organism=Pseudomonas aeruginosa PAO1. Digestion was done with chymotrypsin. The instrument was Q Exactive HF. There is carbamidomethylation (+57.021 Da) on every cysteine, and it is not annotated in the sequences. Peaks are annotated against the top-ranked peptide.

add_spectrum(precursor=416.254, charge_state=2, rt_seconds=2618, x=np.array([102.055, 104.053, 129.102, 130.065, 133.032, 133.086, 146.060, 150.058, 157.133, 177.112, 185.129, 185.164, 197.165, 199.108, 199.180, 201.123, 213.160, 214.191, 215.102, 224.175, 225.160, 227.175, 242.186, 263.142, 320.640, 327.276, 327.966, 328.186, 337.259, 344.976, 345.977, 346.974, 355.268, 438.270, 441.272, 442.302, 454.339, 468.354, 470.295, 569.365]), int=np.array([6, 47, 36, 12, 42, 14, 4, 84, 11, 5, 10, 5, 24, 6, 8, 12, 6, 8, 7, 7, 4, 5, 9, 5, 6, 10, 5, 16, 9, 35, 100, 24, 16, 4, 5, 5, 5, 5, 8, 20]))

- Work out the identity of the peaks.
  * 104.053 = immonium M
* 150.058 = y1
* 214.191 = a2
* 224.175 = b2-H2O
* 225.160 = b2-NH3
* 242.186 = b2
* 263.142 = y2
* 327.276 = a3
* 328.186 = int IVD
* 337.259 = b3-H2O
* 355.268 = b3
* 441.272 = int LIVD
* 454.339 = b4
* 569.365 = b5

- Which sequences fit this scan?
  KLIVDLM [0.99]

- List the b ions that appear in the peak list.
  b2, b3, b4 and b5.

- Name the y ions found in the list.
  y1 and y2.

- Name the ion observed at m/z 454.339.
  The peak at m/z 454.339 belongs to b4, i.e. the first 4 residues (KLIV), charge 1+.

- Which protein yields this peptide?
  Ketol-acid reductoisomerase (NADP(+)) (ilvC, Q9HVA2), residues 232 to 238.